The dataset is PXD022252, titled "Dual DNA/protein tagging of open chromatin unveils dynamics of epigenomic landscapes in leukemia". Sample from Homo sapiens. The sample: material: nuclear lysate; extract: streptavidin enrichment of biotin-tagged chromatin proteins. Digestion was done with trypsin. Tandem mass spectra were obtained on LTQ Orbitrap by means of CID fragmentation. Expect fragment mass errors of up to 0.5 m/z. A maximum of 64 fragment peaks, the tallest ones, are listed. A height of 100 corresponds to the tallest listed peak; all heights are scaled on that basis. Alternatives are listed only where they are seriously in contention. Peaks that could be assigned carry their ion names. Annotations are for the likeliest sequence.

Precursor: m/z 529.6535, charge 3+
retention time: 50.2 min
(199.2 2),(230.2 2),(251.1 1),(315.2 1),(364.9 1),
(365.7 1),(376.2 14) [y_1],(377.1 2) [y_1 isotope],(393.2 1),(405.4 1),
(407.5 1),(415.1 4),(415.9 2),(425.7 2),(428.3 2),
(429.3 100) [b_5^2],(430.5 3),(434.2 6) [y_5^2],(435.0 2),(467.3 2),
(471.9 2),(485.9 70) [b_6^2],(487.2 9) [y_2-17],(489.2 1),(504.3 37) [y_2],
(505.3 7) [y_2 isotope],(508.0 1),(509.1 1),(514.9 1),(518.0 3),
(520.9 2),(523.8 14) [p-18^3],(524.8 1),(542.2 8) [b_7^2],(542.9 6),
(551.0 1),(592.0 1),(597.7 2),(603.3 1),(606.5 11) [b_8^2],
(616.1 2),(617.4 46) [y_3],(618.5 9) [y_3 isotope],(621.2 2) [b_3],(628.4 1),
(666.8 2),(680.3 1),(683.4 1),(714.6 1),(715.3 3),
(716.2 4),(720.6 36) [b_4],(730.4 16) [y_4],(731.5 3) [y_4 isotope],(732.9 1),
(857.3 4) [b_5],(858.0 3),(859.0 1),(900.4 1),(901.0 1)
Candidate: (tmt)-YPMVHLLQK(tmt) [high, 99%]
Intensity explained: 84%
Bond coverage: 6 of 8
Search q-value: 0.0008
Source protein: C-myc promoter-binding protein (DENND4A, Q7Z401)
Taxon: Homo sapiens
Observed mass: 1585.939 Da
Order not fixed by the main ion series: Y1-M3